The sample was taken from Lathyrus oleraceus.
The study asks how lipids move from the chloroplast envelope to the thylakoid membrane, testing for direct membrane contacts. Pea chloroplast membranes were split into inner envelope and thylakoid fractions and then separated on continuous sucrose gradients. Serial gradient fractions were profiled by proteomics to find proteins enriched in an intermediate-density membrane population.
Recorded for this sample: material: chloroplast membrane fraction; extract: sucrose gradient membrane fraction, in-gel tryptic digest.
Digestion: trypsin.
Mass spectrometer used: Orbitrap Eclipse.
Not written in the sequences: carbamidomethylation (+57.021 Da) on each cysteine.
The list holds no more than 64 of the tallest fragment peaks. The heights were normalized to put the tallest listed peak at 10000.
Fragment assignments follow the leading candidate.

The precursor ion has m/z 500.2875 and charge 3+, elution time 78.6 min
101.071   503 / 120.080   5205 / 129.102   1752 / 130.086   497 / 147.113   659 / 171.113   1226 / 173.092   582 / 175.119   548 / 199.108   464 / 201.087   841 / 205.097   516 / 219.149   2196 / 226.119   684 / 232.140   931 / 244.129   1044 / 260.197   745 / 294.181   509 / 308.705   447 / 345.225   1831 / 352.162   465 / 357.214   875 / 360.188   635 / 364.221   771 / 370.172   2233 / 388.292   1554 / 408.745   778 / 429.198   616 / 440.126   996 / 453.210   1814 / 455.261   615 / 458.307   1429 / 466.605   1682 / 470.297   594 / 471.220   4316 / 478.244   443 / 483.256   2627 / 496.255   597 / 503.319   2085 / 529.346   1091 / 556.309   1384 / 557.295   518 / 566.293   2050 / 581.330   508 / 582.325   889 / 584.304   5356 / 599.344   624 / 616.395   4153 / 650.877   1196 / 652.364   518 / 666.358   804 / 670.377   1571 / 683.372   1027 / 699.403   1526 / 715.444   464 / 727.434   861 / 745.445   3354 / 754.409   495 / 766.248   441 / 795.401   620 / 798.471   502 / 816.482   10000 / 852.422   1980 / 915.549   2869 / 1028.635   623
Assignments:
m/z 101.071: imm. Q
m/z 129.102: y1-18
m/z 130.086: y1-17
m/z 147.113: y1
m/z 171.113: a2
m/z 173.092: int AE-28
m/z 199.108: b2
m/z 201.087: int AE
m/z 244.129: int DK
m/z 260.197: y2
m/z 308.705: y5^2
m/z 357.214: int LDK
m/z 364.221: y6-18^2
m/z 370.172: int PGSQ
m/z 388.292: y3
m/z 408.745: y7^2
m/z 429.198: int AELD
m/z 453.210: b5-18
m/z 466.605: y13^3
m/z 470.297: int LDKL
m/z 471.220: b5
m/z 483.256: int PGSQI
m/z 503.319: y4
m/z 556.309: a6
m/z 566.293: b6-18
m/z 582.325: int PGSQIV
m/z 584.304: b6
m/z 650.877: y12^2
m/z 683.372: b7
m/z 699.403: y13^2
m/z 727.434: y6-18
m/z 745.445: y6
m/z 754.409: b8
m/z 798.471: y7-18
m/z 816.482: y7
m/z 915.549: y8
m/z 1028.635: y9
Top hit: TPGSQIVAELDKLK (prob. 99%)
Elemental formula: C66H115N17O22
Error: +0.3 ppm
Matched intensity: 66%
Neutral mass: 1497.841 Da
Residues whose order the peaks leave open: G3-Q5